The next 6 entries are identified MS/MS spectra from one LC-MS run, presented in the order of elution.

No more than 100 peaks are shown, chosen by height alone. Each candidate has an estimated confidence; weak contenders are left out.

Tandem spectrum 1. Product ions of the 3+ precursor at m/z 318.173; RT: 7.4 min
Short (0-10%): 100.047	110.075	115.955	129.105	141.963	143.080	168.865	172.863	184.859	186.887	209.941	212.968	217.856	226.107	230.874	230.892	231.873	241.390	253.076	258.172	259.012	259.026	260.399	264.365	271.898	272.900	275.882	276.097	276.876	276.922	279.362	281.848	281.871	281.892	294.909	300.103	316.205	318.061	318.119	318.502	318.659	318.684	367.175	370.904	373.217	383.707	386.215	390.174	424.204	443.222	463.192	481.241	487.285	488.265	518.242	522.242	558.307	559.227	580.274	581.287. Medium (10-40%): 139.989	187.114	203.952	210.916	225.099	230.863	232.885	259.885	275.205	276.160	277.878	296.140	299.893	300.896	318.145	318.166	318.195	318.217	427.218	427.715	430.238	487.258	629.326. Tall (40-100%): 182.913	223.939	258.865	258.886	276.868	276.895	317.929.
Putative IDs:
1. VSHAAGGPTR (90%)
Chemical formula: C39H65N15O13
Backbone bonds with an ion: 8 of 9
Neutral mass: 951.497 Da
Fragment ions: 318.166 precursor+++, 487.258 y5, 629.326 y7, 187.114 y3++, 427.218 y9++, 276.160 y2, 430.238 y4, 318.502 precursor+++ M+1, 373.217 y3, 558.307 y6, 383.707 y8++, 488.265 y5 M+1, 580.274 b7

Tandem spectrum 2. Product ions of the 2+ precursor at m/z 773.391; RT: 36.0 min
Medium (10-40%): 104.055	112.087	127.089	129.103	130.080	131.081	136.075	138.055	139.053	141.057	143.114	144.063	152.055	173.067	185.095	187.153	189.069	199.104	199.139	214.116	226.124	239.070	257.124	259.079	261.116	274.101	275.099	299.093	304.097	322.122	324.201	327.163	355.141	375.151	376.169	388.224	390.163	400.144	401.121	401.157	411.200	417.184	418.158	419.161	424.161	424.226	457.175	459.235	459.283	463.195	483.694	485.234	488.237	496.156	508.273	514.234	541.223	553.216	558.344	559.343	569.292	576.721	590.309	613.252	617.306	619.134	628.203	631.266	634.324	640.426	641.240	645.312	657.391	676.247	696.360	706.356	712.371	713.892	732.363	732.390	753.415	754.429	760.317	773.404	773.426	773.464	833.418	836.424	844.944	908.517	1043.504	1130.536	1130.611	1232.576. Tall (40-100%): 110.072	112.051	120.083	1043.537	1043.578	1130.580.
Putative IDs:
1. MGNLSPLTGSNGEIR (90%)
Chemical formula: C63H108N20O23S
Backbone bonds with an ion: 4 of 14
Neutral mass: 1544.767 Da
Fragment ions: 1130.580 y11, 833.418 y8, 104.055 Imm-M, 112.087 Imm-R-NH3, 189.069 b2, 732.363 y7

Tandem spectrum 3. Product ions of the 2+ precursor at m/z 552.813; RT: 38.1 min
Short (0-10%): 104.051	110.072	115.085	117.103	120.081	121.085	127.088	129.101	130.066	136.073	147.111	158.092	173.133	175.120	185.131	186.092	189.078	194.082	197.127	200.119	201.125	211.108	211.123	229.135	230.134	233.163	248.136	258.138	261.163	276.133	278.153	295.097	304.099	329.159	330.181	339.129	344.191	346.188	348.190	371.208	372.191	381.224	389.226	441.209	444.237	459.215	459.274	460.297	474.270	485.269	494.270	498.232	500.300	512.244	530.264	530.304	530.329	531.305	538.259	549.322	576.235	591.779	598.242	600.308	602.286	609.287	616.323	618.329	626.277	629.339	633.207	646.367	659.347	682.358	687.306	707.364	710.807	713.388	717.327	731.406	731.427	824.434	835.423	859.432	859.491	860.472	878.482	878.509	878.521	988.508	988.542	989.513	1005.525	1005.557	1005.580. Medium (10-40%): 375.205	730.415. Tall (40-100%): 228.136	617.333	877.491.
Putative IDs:
1. VQFLSAINGR (99%)
Chemical formula: C49H81N15O14
Backbone bonds with an ion: 8 of 9
Neutral mass: 1103.611 Da
Fragment ions: 877.491 y8, 617.333 y6, 228.136 b2, 730.415 y7, 375.205 b3, 211.108 b2-NH3, 120.081 Imm-F, 530.304 y5, 459.274 y4, 988.508 y9-NH3, 494.270 y9-H2O++, 175.120 y1, 261.163 internal FL, 346.188 y3, 600.308 y6-NH3, 859.491 y8-H2O, 158.092 y1-NH3, 329.159 y3-NH3, 860.472 y8-NH3, 121.085 Imm-F M+1, 989.513 y9-NH3 M+1, 1005.557 y9, 185.131 internal AI, 201.125 internal LS, 531.305 y5 M+1, 629.339 b6-NH3, 646.367 b6, 713.388 y7-NH3

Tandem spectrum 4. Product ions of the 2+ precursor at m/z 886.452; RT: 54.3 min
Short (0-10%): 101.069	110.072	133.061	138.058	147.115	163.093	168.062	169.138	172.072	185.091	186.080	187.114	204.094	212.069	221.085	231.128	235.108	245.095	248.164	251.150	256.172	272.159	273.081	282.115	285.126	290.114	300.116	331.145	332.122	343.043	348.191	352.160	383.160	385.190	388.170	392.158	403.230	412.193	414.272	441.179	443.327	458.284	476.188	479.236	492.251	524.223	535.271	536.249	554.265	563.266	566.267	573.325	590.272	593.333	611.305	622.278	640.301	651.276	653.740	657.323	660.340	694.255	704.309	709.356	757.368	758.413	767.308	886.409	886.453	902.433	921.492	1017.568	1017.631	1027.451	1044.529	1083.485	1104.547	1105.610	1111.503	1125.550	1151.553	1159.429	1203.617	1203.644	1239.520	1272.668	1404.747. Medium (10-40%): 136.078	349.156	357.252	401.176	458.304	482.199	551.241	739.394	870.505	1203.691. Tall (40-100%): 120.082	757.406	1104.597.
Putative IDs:
1. YGFNSVSFIPSDTPLK (99%)
Chemical formula: C83H122N18O25
Backbone bonds with an ion: 11 of 15
Neutral mass: 1770.889 Da
Fragment ions: 757.406 y7, 1104.597 y10, 120.082 Imm-F, 357.252 y3, 870.505 y8, 136.078 Imm-Y, 482.199 b4, 739.394 y7-H2O, 458.304 y4, 185.091 internal PS, 1272.668 y12-H2O, 1404.747 y13, 147.115 y1, 235.108 internal SF, 348.191 internal SFI, 573.325 y5, 593.333 y11-H2O++, 611.305 internal PSDTPL, 651.276 b6-NH3, 758.413 y7 M+1, 886.453 precursor++, 1017.568 y9, 1203.644 y11

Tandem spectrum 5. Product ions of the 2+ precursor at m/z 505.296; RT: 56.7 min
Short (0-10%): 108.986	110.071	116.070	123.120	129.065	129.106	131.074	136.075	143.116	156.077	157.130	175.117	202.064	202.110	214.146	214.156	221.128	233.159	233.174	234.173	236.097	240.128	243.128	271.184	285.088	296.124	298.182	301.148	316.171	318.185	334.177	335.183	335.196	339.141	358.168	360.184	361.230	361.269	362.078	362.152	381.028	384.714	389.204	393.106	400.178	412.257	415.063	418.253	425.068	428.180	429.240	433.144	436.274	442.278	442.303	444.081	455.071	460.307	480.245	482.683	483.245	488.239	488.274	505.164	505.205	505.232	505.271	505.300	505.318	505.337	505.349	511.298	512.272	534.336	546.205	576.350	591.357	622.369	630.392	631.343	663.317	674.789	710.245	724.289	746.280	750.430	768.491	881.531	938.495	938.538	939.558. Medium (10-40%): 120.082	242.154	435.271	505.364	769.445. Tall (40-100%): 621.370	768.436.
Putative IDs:
1. AGIFSVFIR (99%)
Chemical formula: C49H76N12O11
Backbone bonds with an ion: 7 of 8
Neutral mass: 1008.577 Da
Fragment ions: 768.436 y6, 621.370 y5, 242.154 b3, 435.271 y3, 769.445 y6 M+1, 120.082 Imm-F, 175.117 y1, 622.369 y5 M+1, 534.336 y4, 418.253 y3-NH3, 750.430 y6-H2O, 881.531 y7, 938.538 y8, 129.065 b2, 334.177 internal FSV, 214.156 a3, 436.274 y3 M+1, 335.183 internal FSV M+1, 384.714 y6++

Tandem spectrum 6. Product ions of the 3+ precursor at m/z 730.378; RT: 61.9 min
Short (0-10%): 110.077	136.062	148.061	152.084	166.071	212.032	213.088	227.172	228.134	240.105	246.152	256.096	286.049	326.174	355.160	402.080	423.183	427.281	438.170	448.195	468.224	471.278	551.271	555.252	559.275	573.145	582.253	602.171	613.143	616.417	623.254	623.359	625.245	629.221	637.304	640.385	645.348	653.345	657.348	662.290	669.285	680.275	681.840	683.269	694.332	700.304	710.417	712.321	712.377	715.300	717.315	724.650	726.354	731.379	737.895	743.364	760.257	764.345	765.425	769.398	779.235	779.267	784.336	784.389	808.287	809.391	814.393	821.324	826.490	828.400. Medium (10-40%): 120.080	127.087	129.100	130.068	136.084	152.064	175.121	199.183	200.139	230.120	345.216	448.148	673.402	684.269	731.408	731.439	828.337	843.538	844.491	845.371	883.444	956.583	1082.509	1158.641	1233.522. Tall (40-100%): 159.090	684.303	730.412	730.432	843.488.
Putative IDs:
1. IIGNM[Oxidation]GDQWSDLLGTNIGLR (90%)
Chemical formula: C94H153N27O31S
Backbone bonds with an ion: 9 of 19
Neutral mass: 2188.112 Da
Fragment ions: 159.090 Imm-W, 843.488 y8, 199.183 a2, 1233.522 b11, 828.337 b8-NH3, 175.121 y1, 345.216 y3, 448.148 internal M[Oxidation]GDQ, 673.402 y6, 844.491 y8 M+1, 845.371 b8, 956.583 y9, 1158.641 y11, 227.172 b2, 700.304 b7-NH3, 717.315 b7, 814.393 y15-NH3++, 826.490 y8-NH3

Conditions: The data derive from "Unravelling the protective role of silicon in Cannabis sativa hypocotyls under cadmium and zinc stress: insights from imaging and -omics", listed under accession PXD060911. The sample comes from Cannabis sativa. Sample conditions: material: hypocotyl; treatment: control. Proteins were digested with trypsin. The measurements used TripleTOF 6600 as the mass spectrometer and CID for fragmentation.